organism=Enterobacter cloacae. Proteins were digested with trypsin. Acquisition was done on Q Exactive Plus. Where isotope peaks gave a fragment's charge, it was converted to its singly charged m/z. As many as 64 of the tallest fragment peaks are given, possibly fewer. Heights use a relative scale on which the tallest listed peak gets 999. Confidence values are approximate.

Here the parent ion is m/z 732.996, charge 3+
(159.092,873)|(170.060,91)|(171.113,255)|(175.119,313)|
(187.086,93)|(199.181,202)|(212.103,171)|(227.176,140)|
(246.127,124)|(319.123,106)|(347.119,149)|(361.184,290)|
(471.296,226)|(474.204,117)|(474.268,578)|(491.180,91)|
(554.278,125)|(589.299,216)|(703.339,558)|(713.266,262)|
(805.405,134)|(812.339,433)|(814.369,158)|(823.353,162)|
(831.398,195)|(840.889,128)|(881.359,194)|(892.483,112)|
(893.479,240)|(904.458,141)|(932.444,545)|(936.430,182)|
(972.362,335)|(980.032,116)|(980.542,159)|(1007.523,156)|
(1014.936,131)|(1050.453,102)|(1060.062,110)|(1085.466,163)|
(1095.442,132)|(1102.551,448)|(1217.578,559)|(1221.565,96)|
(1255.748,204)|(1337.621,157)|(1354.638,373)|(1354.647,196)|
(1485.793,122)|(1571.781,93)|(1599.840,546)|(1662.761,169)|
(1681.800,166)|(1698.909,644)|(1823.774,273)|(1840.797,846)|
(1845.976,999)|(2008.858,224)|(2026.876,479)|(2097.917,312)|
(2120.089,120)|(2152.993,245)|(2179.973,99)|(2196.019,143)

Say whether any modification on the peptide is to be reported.
Yes. Modification entry: carbamidomethylation on C4.

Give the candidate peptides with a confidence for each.
VAWC(cam)YYHDGLTQNDIGER
Chance of being right: 99%

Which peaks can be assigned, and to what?
159.09: Imm-W, 171.11: b2+, 175.12: y1+, 319.12: int(WC(cam)-CO), 347.12: int(WC(cam)), 361.18: y3+, 474.27: y4+, 589.30: y5+, 703.34: y6+, 814.37: y7-NH3+, 831.40: y7+, 840.89: y14++, 932.44: y8+, 1095.44: b8+, 1102.55: y10+, 1217.58: y11+, 1337.62: y12-NH3+, 1354.64: y12+, 1662.76: y14-H2O+, 1823.77: y15-NH3+, 1840.80: y15+, 2008.86: y16-H2O+, 2026.88: y16+, 2097.92: y17+